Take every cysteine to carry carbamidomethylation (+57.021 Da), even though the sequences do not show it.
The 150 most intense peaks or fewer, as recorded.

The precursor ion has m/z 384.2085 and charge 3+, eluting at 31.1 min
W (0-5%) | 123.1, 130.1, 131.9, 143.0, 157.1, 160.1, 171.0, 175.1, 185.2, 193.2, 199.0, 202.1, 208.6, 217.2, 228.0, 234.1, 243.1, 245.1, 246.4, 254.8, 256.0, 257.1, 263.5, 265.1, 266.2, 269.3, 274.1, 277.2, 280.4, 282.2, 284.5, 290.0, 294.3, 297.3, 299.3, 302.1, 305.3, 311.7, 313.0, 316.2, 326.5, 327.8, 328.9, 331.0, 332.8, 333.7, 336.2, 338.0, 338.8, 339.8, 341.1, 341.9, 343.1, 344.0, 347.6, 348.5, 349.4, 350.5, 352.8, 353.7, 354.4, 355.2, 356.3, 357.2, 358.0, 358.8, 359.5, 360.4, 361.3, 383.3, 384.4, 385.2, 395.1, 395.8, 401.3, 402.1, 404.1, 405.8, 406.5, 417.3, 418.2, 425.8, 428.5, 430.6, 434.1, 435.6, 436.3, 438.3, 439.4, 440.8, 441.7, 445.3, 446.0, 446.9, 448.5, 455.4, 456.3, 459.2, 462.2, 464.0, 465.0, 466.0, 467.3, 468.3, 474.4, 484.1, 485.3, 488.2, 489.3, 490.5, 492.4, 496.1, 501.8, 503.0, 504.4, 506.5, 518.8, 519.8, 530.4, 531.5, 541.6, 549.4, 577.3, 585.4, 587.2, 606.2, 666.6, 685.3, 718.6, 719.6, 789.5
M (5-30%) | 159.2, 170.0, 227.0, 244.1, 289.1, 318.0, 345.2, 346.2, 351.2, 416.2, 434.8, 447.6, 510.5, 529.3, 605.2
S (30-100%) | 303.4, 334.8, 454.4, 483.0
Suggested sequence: WGPGSHLAAVR (prob. 0.99)
PTMs: none
Calculated mass: 1149.6043 Da
Precursor error: -0.6 ppm
Bonds covered: 8 of 10
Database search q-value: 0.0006
Observed mass: 1149.604 Da
Order not fixed by the main ion series: G4-S5, V10-R11
Peak assignments: 243.1 b5²⁺, 244.1 b2, 274.1 y2, 303.4 y9³⁺, 333.7 y6²⁺, 345.2 y3, 405.8 y8²⁺, 416.2 y4, 417.3 y4+i, 454.4 y9²⁺, 483.0 y10²⁺, 485.3 b5, 529.3 y5, 530.4 y5+i

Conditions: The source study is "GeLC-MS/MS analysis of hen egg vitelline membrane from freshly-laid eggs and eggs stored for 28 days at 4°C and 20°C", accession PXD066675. Organism: Gallus gallus. Digestion of the proteins employed trypsin. MS used: LTQ Orbitrap Velos. Fragment tolerance: 0.5 m/z.